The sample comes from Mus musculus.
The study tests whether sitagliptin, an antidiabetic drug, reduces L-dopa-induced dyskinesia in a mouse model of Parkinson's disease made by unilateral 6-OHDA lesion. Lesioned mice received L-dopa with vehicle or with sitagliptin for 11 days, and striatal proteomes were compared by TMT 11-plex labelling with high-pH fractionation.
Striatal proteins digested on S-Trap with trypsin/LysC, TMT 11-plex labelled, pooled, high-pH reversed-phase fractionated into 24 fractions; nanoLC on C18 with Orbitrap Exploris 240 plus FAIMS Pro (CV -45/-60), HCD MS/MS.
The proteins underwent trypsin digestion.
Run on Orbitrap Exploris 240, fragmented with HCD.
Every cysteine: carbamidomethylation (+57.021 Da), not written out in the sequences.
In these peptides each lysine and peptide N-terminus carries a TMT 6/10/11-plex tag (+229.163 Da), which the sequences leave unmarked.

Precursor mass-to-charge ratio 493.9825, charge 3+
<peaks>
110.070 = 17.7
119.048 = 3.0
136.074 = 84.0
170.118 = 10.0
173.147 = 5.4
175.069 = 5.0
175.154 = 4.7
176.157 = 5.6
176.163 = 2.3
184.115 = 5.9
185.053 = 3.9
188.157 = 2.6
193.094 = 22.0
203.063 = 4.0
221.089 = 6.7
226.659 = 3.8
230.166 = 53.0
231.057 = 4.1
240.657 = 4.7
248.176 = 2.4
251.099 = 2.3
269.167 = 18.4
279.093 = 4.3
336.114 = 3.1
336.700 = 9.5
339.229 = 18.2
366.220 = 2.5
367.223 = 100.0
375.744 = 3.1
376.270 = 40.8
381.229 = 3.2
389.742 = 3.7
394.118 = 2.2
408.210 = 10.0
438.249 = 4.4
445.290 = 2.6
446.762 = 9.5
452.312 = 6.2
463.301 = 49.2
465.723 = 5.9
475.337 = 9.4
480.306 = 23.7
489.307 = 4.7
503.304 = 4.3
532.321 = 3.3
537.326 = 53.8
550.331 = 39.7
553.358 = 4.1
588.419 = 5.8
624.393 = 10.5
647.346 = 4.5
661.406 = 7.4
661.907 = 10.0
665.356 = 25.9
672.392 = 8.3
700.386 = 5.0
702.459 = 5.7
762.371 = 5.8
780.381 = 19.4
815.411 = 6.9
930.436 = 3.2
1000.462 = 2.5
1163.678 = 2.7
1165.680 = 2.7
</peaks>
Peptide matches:
1. LRAAHNLVK | 90%
Molecular formula: C61[13C]8H120N18[15N]2O15 | Theoretical neutral mass: 1478.9451 Da | Backbone bonds with an ion: 4 of 8 | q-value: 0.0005 | Organism: Mus musculus
Peak annotations:
<peaks>
110.070 = 17.7 <imm(H)>
119.048 = 3.0 <unknown>
136.074 = 84.0 <unknown>
170.118 = 10.0 <unknown>
173.147 = 5.4 <unknown>
175.069 = 5.0 <unknown>
175.154 = 4.7 <unknown>
176.157 = 5.6 <unknown>
176.163 = 2.3 <unknown>
184.115 = 5.9 <unknown>
185.053 = 3.9 <unknown>
188.157 = 2.6 <unknown>
193.094 = 22.0 <unknown>
203.063 = 4.0 <unknown>
221.089 = 6.7 <unknown>
226.659 = 3.8 <unknown>
230.166 = 53.0 <whole tag>
231.057 = 4.1 <unknown>
240.657 = 4.7 <unknown>
248.176 = 2.4 <unknown>
251.099 = 2.3 <unknown>
269.167 = 18.4 <unknown>
279.093 = 4.3 <unknown>
336.114 = 3.1 <unknown>
336.700 = 9.5 <unknown>
339.229 = 18.2 <unknown>
366.220 = 2.5 <unknown>
367.223 = 100.0 <unknown>
375.744 = 3.1 <unknown>
376.270 = 40.8 <y1>
381.229 = 3.2 <b5-NH3++>
389.742 = 3.7 <b5++>
394.118 = 2.2 <unknown>
408.210 = 10.0 <unknown>
438.249 = 4.4 <b6-NH3++>
445.290 = 2.6 <unknown>
446.762 = 9.5 <b6++>
452.312 = 6.2 <unknown>
463.301 = 49.2 <unknown>
465.723 = 5.9 <unknown>
475.337 = 9.4 <y2>
480.306 = 23.7 <unknown>
489.307 = 4.7 <unknown>
503.304 = 4.3 <b7++>
532.321 = 3.3 <unknown>
537.326 = 53.8 <unknown>
550.331 = 39.7 <unknown>
553.358 = 4.1 <b3-NH3>
588.419 = 5.8 <y3>
624.393 = 10.5 <b4-NH3>
647.346 = 4.5 <unknown>
661.406 = 7.4 <unknown>
661.907 = 10.0 <unknown>
665.356 = 25.9 <unknown>
672.392 = 8.3 <unknown>
700.386 = 5.0 <unknown>
702.459 = 5.7 <y4>
762.371 = 5.8 <unknown>
780.381 = 19.4 <unknown>
815.411 = 6.9 <unknown>
930.436 = 3.2 <unknown>
1000.462 = 2.5 <unknown>
1163.678 = 2.7 <unknown>
1165.680 = 2.7 <unknown>
</peaks>
Likely also present: HIGYDDSSK [z=3] - y2 463.301, b2 480.306, b3 537.326, y3 550.331, y4 665.356, b4 700.386, y5 780.381, b5 815.411, b6 930.436, y7 1000.462